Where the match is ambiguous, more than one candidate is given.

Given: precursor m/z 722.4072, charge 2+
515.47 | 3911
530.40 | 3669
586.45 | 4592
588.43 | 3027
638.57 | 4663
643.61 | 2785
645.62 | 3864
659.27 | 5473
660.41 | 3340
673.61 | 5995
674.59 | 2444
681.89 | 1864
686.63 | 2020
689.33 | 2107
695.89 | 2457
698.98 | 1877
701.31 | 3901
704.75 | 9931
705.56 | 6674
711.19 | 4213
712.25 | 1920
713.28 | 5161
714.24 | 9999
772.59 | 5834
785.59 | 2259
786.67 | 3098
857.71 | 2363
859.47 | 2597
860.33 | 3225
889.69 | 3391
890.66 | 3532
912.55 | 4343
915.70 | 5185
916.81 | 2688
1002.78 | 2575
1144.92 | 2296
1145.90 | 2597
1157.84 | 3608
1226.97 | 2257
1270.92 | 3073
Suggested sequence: LWAAIMDAQLLAK (98%)
PTMs: none
Elemental formula: C67H110N16O17S
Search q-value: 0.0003
Taxon: Selaginella moellendorffii
Measured neutral mass: 1442.800 Da
Residues whose order the peaks leave open: L1-W2, M6-D7, A8-K13
Annotation:
- y6+, 643.61
- parent-H2O++, 713.28
- parent-NH3++, 714.24
- y8+, 889.69
- y9+, 1002.78
- y11+, 1144.92

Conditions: The specimen is from Selaginella moellendorffii. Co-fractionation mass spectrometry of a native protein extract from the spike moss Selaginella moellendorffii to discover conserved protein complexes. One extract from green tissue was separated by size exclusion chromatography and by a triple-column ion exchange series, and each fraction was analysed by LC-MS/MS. The sample: run type: fraction series; material: green tissue; extract: native protein extract, size exclusion chromatography; fraction: SEC fraction 30. Enzyme used for proteolysis: trypsin. Acquisition instrument: Orbitrap Fusion Lumos. Fragment tolerance: 0.5 m/z.